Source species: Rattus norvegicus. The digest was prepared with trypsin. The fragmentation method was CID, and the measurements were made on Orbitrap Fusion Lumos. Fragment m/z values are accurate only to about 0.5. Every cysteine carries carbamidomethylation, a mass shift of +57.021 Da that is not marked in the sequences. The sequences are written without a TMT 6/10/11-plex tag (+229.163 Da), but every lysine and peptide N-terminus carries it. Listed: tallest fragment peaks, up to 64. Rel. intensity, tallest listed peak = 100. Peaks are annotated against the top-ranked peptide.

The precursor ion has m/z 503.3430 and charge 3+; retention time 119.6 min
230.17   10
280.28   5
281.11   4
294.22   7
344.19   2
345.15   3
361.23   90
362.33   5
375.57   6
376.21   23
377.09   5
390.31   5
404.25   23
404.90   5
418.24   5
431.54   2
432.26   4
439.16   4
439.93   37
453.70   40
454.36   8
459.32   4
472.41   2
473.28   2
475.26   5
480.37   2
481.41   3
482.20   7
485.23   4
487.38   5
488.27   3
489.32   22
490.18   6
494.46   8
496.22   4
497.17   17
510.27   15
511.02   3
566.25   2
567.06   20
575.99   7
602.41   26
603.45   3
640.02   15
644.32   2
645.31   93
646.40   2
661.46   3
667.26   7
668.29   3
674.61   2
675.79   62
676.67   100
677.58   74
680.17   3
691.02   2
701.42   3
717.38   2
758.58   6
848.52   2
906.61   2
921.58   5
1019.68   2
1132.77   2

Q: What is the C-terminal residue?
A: K (lysine).

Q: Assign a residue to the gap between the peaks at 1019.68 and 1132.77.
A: The separation is 113.09, consistent with leucine or isoleucine (L/I) at residue mass 113.08.

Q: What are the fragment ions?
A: 453.70 b4²⁺, 602.41 y3, 404.25 b3²⁺, 376.21 y1, 489.32 y2, 567.06 b6²⁺, 510.27 b5²⁺, 294.22 b1²⁺, 490.18 y2 M+1, 758.58 y5, 921.58 y6, 377.09 y1 M+1, 701.42 y4, 603.45 y3 M+1, 1019.68 b5, 906.61 b4, 1132.77 b6

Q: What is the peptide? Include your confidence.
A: KYGVLLK (0.99)

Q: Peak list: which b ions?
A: b1, b3, b4, b5 and b6.